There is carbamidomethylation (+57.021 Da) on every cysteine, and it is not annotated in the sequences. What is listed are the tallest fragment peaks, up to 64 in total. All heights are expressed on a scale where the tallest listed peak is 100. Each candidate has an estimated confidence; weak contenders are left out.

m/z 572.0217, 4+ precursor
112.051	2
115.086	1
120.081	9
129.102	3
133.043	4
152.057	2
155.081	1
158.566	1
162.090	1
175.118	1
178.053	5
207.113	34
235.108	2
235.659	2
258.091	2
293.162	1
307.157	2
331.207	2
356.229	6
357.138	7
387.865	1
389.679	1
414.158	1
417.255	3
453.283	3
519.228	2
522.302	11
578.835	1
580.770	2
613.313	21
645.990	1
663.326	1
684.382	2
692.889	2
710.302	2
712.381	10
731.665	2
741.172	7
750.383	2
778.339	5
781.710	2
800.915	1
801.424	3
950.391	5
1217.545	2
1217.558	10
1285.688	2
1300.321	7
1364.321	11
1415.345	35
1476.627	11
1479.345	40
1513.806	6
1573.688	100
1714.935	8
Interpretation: KAGVPCVPGSDGPLGDDMDKNR 99%
Mods: only the fixed ones; Theoretical neutral mass: 2284.0576 Da; Mass error: +0.0 ppm; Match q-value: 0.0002; Protein match: Biotin carboxylase (accC, Q8X9B6); Protein's organism: Escherichia coli; Neutral mass: 2284.058 Da; Residues the ladder does not order: K1-V4, S10-D11, P13-L14, G15-D16, M18-D19, K20-N21
Peak identities:
b(3)-H2O++ 120.081
imm. C(cam) 133.043
internal-PG 155.081
y(1) 175.118
internal-PC 258.091
b(6)++ 307.157
b(4) 356.229
internal-PGSD 357.138
y(6)++ 389.679
internal-PGSDG 414.158
y(3) 417.255
b(5) 453.283
y(10)++ 580.770
b(6) 613.313
y(5) 663.326
a(7) 684.382
y(13)++ 710.302
b(7) 712.381
y(6) 778.339
y(8) 950.391
y(11) 1217.558
y(14) 1476.627
y(15) 1573.688

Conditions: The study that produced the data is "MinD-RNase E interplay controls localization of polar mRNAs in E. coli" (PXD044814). The biological source of the sample is Escherichia coli. Recorded for this sample: strain: chi1488 (minicell-producing); material: minicells (cell poles); extract: anti-GFP pull-down of MS2-GFP-bound RNA, on-bead tryptic digest. Digestion: trypsin. Data were collected on Q Exactive Plus. Fragment peaks have been charge-reduced to 1+ wherever their charge could be determined.